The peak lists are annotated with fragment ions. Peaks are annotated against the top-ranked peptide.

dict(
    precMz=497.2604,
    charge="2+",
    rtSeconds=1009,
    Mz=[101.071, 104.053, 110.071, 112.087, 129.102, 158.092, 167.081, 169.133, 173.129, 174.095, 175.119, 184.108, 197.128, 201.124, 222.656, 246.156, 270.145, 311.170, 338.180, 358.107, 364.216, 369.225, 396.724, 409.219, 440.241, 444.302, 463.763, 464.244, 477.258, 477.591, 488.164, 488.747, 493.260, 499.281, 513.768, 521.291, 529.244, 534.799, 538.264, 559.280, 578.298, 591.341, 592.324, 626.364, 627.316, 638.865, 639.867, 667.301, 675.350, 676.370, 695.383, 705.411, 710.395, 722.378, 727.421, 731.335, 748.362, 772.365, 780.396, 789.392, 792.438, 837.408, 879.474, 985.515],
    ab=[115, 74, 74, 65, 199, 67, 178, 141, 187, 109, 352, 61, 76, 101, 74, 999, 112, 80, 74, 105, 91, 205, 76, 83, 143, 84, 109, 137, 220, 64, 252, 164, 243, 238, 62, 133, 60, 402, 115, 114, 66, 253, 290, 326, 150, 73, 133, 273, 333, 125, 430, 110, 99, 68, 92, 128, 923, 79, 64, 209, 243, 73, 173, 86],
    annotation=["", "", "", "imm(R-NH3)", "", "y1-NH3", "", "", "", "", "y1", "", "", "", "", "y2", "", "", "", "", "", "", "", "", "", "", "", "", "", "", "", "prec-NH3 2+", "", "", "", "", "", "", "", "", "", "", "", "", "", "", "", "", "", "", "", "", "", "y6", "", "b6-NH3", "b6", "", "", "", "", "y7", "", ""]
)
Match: RDFLTDAR
Certainty: almost certain
Mods: none; Elemental formula: C42H68N14O14; Theoretical neutral mass: 992.5039 Da; Intensity explained: 26%; Cleavages seen: 4 of 7; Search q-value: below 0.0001; From protein: Release factor glutamine methyltransferase (prmC, B2ULA0); Protein positions: 83-90; Neutral mass: 992.506 Da; Residues whose order the peaks leave open: F3-D6

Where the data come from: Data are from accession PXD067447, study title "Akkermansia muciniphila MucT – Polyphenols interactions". Sample: Akkermansia muciniphila ATCC BAA-835. enzyme=trypsin. The instrument was Orbitrap Exploris 480, and the fragmentation method was HCD.